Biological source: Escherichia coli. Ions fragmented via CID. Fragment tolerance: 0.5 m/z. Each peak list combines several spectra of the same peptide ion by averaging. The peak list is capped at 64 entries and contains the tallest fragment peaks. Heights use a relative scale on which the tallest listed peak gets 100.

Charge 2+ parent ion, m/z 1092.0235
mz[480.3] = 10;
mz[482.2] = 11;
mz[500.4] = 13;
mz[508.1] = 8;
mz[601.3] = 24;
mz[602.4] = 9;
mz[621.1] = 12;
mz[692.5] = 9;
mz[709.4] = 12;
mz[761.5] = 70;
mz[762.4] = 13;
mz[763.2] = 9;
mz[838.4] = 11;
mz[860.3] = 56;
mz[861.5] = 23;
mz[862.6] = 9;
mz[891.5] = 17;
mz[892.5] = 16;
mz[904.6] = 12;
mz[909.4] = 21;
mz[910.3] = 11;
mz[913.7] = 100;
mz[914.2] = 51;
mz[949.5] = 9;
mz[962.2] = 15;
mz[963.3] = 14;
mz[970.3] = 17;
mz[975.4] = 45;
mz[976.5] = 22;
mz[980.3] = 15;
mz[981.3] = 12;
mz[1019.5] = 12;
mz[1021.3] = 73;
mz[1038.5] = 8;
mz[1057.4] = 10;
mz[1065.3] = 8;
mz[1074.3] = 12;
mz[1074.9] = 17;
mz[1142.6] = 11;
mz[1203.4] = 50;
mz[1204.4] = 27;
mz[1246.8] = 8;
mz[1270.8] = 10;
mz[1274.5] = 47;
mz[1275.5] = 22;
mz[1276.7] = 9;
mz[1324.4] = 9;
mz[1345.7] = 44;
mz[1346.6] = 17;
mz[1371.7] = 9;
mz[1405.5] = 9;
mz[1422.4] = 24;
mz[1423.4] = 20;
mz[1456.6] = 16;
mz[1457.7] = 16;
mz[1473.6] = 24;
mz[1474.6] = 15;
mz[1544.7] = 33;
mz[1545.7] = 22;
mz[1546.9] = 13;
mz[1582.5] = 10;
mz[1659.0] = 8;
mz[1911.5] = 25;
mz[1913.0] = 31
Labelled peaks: y5 (500.4) | y6 +T (601.3) | y7 +C(+57.02) (761.5) | y8 +V (860.3) | y9 +D (975.4) | y11 +LD (1203.4) | y12 +A (1274.5) | y13 +A (1345.7) | y14 +Q (1473.6) | y15 +A (1544.7) | y18(2+) +PAL (913.7) | b8 (838.4) | b9 +A (909.4) | b10 +A (980.3) | b15 (1582.5) | y5-H2O (482.2) | y14-NH3 (1456.6) | b5-H2O (508.1) | b6-H2O (621.1) | b9-H2O (891.5) | b14-NH3 (1405.5) | a11 (1065.3) | y7 isotope (762.4) | b9 isotope (910.3) | y9 isotope (976.5) | b10 isotope (981.3) | y11 isotope (1204.4) | y12 isotope (1275.5) | y13 isotope (1346.6) | y14-NH3 isotope (1457.7) | y14 isotope (1474.6) | y15 isotope (1545.7)
Possible peptides:
  EDIPALAQAALDDVC(+57.02)TGGNPR - confident, 99%
Mods: carbamidomethylation on C15
Formula: C90H147N27O34S
Theoretical neutral mass: 2182.0324 Da
Bonds covered: 11 of 20
Protein match: Lactaldehyde reductase (fucO, P0A9S1)
Location: 347-367
Order taken from the database: E1-I3, P4-L6, L11-D12, G17-R21